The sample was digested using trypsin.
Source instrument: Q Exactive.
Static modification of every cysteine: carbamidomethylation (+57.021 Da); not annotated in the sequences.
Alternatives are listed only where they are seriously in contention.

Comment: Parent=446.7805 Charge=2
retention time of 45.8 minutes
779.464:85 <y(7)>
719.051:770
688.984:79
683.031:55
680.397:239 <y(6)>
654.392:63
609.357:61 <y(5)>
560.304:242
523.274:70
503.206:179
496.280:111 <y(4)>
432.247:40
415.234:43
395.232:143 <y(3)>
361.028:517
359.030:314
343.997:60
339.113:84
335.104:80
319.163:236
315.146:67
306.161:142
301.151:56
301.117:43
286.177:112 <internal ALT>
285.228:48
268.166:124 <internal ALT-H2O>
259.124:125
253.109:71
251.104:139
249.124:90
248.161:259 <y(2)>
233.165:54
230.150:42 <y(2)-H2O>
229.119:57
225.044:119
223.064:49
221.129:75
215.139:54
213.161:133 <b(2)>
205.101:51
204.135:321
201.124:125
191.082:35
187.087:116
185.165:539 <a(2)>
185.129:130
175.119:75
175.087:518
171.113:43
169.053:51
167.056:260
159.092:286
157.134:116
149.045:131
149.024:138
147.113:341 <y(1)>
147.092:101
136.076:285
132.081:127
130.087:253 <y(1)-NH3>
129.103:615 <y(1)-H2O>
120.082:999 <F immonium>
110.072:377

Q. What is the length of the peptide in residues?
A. 8 amino acid residues.

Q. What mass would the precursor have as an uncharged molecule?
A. Take the m/z, subtract 1.00728, multiply what remains by 2, and you get 891.546 Da.

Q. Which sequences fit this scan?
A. IVALTFTK 0.99

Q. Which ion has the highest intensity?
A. That's F immonium at m/z 120.082, in other words the immonium ion of phenylalanine.

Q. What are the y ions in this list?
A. y1, y2, y3, y4, y5, y6 and y7.

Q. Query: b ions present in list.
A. b2.